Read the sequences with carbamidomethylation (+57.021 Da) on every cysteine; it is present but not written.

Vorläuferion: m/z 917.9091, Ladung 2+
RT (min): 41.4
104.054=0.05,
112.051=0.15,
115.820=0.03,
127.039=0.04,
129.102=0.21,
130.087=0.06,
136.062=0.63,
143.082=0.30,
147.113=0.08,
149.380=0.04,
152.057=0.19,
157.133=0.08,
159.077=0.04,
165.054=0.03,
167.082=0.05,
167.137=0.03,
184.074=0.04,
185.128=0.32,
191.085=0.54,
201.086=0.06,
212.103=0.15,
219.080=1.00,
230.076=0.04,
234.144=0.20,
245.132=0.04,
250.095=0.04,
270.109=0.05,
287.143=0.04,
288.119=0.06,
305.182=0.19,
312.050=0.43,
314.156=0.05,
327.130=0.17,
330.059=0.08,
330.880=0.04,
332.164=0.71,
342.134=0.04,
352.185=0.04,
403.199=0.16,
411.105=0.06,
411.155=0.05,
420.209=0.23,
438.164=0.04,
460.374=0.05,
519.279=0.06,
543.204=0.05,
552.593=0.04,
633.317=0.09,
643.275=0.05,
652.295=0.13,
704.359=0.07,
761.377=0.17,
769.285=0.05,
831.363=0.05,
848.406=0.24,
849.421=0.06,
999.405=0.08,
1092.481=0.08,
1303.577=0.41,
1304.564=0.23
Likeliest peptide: SMLAEPNDESGANVDASK
Conf.: 0.99
PTMs: none
Formula: C73H119N21O32S
Precursor error: -0.8 ppm
Explained intensity: 64%
Bonds covered: 14 of 17
Source protein: Ubiquitin-conjugating enzyme E2 G2 (UBE2G2, P60604)
Location: 125-142
Species: Homo sapiens
Measured neutral mass: 1833.804 Da
Order not shown by the fragments: S1-M2, P6-N7, D8-E9
Marked peaks: {"b2": 219.080, "b3": 332.164, "a2": 191.085, "y13": 1303.577, "int. LA": 185.128, "y9": 848.406, "y4": 420.209, "y1-H2O": 129.102, "y2": 234.144, "y3": 305.182, "y8": 761.377, "int. PND": 327.130, "b4": 403.199, "int. PN": 212.103, "y13^2": 652.295, "y6": 633.317, "y11": 1092.481, "int. LA-CO": 157.133, "y1": 147.113, "y7": 704.359, "y5": 519.279, "y1-NH3": 130.087, "int. AE": 201.086, "b3-H2O": 314.156, "int. PNDES": 543.204, "immonium M": 104.054, "int. ML": 245.132, "int. ND": 230.076, "int. AS": 159.077}

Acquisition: In terms of species, the sample is from Homo sapiens. Sample conditions: material: primary macrophages; treatment: uninfected; time: 6 h; extract: phosphopeptide enrichment (iron affinity); method: Q Exactive positive DDA top10 HCD, 110 min gradient. Fragmentation by HCD.